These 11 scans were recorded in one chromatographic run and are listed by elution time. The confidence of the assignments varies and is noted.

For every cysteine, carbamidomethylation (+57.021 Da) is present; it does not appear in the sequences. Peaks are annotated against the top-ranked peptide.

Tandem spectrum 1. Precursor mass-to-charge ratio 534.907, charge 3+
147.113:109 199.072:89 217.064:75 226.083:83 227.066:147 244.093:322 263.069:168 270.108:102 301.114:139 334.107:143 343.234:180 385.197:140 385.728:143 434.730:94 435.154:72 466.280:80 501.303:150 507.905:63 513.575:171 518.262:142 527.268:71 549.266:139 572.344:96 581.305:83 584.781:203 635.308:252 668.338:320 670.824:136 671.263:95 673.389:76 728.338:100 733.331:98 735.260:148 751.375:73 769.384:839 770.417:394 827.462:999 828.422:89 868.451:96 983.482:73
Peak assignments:
m/z 769.384: y6
m/z 668.338: y5
m/z 635.308: y11++
m/z 584.781: y10++
m/z 513.575: prec-CH4SO+++
m/z 263.069: b2
m/z 735.260: b7
m/z 334.107: b3
m/z 385.197: y6++
m/z 301.114: internal-AND
m/z 549.266: y9++
m/z 670.824: y12++
m/z 147.113: y1
m/z 270.108: b3-CH4SO
m/z 728.338: y13++
m/z 868.451: y7
m/z 671.263: b7-CH4SO
m/z 434.730: y7++
m/z 199.072: b2-CH4SO
m/z 581.305: y4
m/z 466.280: y3
m/z 983.482: y8
m/z 751.375: y6-H2O
m/z 435.154: b4
Best candidate: M(+15.99)DATANDVTSDRYK
Match confidence: very strong, 99%
Modified residues: oxidation on M1; Formula: C64H103N19O27S; Protein: Protein disulfide-isomerase A4 (PDIA4, Q29RV1)

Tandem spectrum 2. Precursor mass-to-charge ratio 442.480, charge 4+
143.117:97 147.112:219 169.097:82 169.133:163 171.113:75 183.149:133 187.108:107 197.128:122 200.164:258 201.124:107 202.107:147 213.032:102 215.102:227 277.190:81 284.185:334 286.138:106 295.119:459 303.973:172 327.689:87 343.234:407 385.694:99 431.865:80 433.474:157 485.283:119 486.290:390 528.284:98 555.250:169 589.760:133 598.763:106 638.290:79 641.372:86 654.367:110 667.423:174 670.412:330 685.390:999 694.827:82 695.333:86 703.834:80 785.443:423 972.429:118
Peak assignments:
m/z 343.234: y3
m/z 147.112: y1
m/z 555.250: b9-H2O++
m/z 972.429: b8-H2O
m/z 598.763: b10-H2O++
m/z 277.190: y5++
m/z 703.834: b12-H2O++
Best candidate: EAEHHCLLHSPIPVK
Match confidence: weak, 60%
Lower-ranked matches: something else (weak, 40%)
Another precursor seems to contribute: VDALPLEK, 2+, precursor 442.76. Ions: b2 215.102, b3 286.138, y4 486.290, y6 670.412, y7 785.443

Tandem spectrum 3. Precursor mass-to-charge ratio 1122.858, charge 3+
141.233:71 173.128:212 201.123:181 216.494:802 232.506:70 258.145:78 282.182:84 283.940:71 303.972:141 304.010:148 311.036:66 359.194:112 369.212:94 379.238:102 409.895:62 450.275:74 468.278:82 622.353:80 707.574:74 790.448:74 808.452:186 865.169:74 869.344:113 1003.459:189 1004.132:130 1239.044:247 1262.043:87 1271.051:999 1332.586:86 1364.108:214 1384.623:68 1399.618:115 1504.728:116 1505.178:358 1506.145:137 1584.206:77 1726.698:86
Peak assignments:
m/z 1271.051: y24++
m/z 1239.044: y24-CH4SO++
m/z 1364.108: y26++
m/z 173.128: a2
m/z 808.452: b9-H2O
m/z 201.123: b2
m/z 1399.618: y27++
m/z 869.344: y7
m/z 359.194: b4
m/z 369.212: internal-GTPL
m/z 1262.043: y24-H2O++
m/z 1726.698: y15
m/z 282.182: internal-PLA
m/z 622.353: b7-H2O
m/z 258.145: b3
Best candidate: TVGTPLASVPGSTNTGTVPGSERESDSM(+15.99)ETEEK
Match confidence: strong, 90%
Modified residues: oxidation on M28; Formula: C136H224N38O59S; Protein: 26S proteasome non-ATPase regulatory subunit 1 (PSMD1, A0AAA9TQK0)

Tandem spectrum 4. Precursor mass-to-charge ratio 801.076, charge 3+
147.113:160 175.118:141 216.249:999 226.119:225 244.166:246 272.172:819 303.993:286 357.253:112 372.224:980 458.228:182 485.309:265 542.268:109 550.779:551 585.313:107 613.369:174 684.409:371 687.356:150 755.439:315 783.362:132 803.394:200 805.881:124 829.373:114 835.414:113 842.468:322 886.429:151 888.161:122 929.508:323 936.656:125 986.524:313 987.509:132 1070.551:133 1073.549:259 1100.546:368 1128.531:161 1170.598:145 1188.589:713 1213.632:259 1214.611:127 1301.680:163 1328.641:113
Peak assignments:
m/z 372.224: y3
m/z 1188.589: y12
m/z 550.779: b12++
m/z 684.409: y6
m/z 1100.546: b12
m/z 929.508: y9
m/z 842.468: y8
m/z 755.439: y7
m/z 986.524: y10
m/z 485.309: y4
m/z 1213.632: b13
m/z 1073.549: y11
m/z 226.119: internal-PQ
m/z 613.369: y5
m/z 1301.680: y13
m/z 147.113: y1
m/z 886.429: b20-NH3++
m/z 687.356: b8
m/z 1170.598: y12-H2O
m/z 1328.641: b14
m/z 542.268: b12-NH3++
Best candidate: GAHPGPGLLDNAIDSGSSAAQLPQK
Match confidence: very strong, 99%
Modified residues: none; Formula: C102H165N31O36; Protein: Syndecan (SDC3, A0AAA9SMH7)

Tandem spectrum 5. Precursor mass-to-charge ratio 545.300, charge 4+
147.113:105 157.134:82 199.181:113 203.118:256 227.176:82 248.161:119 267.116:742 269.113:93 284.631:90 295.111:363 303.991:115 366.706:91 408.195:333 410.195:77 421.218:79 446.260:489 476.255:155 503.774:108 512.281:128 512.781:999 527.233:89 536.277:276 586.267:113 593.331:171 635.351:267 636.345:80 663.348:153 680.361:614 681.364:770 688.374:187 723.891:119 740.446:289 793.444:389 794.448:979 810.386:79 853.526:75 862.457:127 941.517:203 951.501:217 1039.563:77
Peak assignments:
m/z 740.446: y7
m/z 536.277: b5
m/z 635.351: b6
m/z 688.374: y13++
m/z 723.891: y14++
m/z 366.706: b7++
m/z 853.526: y8
Best candidate: GIHVEVPAAEANHLGPLQVAR
Match confidence: strong, 90%
Modified residues: none; Formula: C96H156N30O28
Another precursor seems to contribute: M(+15.99)FLSFPTTK, 2+, precursor 544.28. Ions: y1 147.113, y2 248.161, b2 295.111, b3 408.195, y4 446.260, y5 593.331, y6 680.361, y7 793.444

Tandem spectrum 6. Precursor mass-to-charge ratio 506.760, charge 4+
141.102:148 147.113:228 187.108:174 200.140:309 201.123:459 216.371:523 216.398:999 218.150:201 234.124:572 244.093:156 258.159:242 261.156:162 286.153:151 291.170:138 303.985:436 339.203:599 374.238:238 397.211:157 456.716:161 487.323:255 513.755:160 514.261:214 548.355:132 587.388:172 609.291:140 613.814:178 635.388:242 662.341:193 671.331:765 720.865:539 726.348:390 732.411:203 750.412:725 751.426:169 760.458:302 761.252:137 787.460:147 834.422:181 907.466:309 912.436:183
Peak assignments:
m/z 671.331: y12++
m/z 720.865: y13++
m/z 147.113: y1
m/z 834.422: y15++
m/z 613.814: y11++
m/z 513.755: y9++
m/z 397.211: y3
m/z 244.093: b3
Best candidate: GADLNLVDSLGHNALHYSK
Match confidence: strong, 90%
Modified residues: none; Formula: C88H138N26O29; Protein: Retinoic acid induced 14 (RAI14, F1N0H4)

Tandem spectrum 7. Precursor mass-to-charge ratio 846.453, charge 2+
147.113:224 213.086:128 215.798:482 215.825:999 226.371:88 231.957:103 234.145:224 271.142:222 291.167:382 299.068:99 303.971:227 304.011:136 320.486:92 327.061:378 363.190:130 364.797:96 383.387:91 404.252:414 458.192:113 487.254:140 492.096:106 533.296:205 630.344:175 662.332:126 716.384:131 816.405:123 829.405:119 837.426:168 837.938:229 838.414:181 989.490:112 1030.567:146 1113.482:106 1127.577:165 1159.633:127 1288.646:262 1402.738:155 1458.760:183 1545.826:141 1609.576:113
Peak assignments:
m/z 404.252: y4
m/z 291.167: y3
m/z 1288.646: b10
m/z 837.938: prec-NH3++
m/z 147.113: y1
m/z 234.145: y2
m/z 533.296: y5
m/z 1458.760: b12
m/z 1030.567: b8
m/z 662.332: y6
Best candidate: YNQILRIEEELGSK
Match confidence: strong, 90%
Modified residues: none; Formula: C74H122N20O25; Protein: Alpha-enolase (ENO1, Q9XSJ4)

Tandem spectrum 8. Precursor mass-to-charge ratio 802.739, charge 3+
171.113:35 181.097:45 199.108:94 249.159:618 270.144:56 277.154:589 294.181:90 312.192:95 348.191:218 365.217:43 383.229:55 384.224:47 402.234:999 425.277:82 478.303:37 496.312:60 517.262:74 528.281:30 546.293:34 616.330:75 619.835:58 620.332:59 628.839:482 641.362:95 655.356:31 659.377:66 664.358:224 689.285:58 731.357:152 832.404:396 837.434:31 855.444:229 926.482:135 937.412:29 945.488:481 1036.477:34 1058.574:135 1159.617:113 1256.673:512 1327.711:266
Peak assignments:
m/z 620.332: y10-H2O++
m/z 1036.477: b10
m/z 937.412: b9
Best candidate: NEQAAHSAQVIQQLEDQLQQK
Match confidence: weak, 50%
Lower-ranked matches: TSQAPSSSHVVSYAPFTLFPSPV (very weak, 5%); something else (weak, 45%)

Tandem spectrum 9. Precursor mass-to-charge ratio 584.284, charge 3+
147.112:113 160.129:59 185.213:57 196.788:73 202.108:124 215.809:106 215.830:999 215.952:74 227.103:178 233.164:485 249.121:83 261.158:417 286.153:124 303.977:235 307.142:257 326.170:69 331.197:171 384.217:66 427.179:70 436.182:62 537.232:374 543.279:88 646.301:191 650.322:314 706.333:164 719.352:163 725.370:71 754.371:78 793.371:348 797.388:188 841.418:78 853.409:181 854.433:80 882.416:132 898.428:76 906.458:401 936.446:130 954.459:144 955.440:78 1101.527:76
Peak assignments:
m/z 537.232: y4
m/z 650.322: y5
m/z 307.142: y2
m/z 797.388: y6
m/z 853.409: b7
m/z 706.333: b6
m/z 954.459: b8
m/z 936.446: b8-H2O
m/z 147.112: y1
m/z 543.279: b5
m/z 898.428: y7
m/z 1101.527: b9
m/z 436.182: y3
Best candidate: KIGDEYFTFITECK
Match confidence: very strong, 99%
Modified residues: only the fixed ones; Formula: C80H119N17O25S; Protein: T-complex protein 1 subunit gamma (CCT3, Q3T0K2)
Another precursor seems to contribute: LFLFGEEPSK, 2+, precursor 583.81. Ions: b2 261.158, y3 331.197, y6 646.301, y7 793.371, y8 906.458

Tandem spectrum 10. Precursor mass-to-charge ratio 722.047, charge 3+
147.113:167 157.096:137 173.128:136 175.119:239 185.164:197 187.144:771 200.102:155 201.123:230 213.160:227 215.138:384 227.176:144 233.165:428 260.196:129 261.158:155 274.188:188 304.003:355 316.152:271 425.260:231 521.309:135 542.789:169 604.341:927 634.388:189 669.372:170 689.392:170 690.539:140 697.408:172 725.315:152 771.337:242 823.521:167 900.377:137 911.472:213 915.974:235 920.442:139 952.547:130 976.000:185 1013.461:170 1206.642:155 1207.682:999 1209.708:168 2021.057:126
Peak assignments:
m/z 1207.682: y11
m/z 604.341: y11++
m/z 187.144: a2
m/z 215.138: b2
m/z 175.119: y1
m/z 425.260: y3
m/z 911.472: y17++
m/z 689.392: y13++
m/z 823.521: y7
m/z 261.158: y4-NH3++
m/z 200.102: internal-QA
m/z 227.176: internal-LL
m/z 521.309: y4-NH3
m/z 952.547: y8
Best candidate: TLQAEEDGLPSAETALLLHR
Match confidence: strong, 90%
Modified residues: none; Formula: C93H154N26O33; Protein: Alpha-mannosidase (MAN2A2, E1BGJ4)

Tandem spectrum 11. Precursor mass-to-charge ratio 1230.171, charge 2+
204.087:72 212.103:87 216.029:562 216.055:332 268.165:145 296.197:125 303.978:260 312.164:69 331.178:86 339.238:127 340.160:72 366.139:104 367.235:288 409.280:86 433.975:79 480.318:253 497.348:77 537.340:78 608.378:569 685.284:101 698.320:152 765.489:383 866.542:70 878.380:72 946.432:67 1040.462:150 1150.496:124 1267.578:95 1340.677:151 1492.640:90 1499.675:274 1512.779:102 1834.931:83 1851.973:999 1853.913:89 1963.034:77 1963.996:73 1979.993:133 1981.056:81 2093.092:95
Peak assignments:
m/z 1851.973: y17
m/z 608.378: b6
m/z 765.489: y7
m/z 367.235: b4
m/z 480.318: b5
m/z 1340.677: y12
m/z 268.165: b3
m/z 1979.993: y18
m/z 339.238: a4
m/z 296.197: internal-PVV
m/z 1512.779: y14
m/z 2093.092: y19
m/z 409.280: internal-PVVL
m/z 1834.931: y17-NH3
m/z 537.340: internal-PVVLQ
m/z 866.542: y8
Best candidate: APVVLQPELTASEEETPPPLLTK
Match confidence: strong, 90%
Modified residues: none; Formula: C111H183N25O37; Protein: Apoptotic chromatin condensation inducer 1 (ACIN1, A0ABI0NNR2)

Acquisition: The sample was obtained from Bos taurus. The study asks how a high versus moderate plane of nutrition from 2 to 12 weeks of age affects the proteome of the hypothalamic arcuate nucleus in dairy bull calves, in the context of earlier reproductive development. Arcuate nucleus tissue was collected at 12 weeks of age from calves in both diet groups and analysed by label-free proteomics, alongside miRNA and mRNA sequencing. Tissue homogenised with beads, protein extracted and digested with the PreOmics iST kit; peptides in 3% acetonitrile/0.1% formic acid analysed by label-free nanoLC-MS/MS on an M-Class UPLC coupled to a Q Exactive HF-X; MaxQuant/Andromeda search. Proteolytic enzyme: trypsin. Spectra were acquired by HCD fragmentation.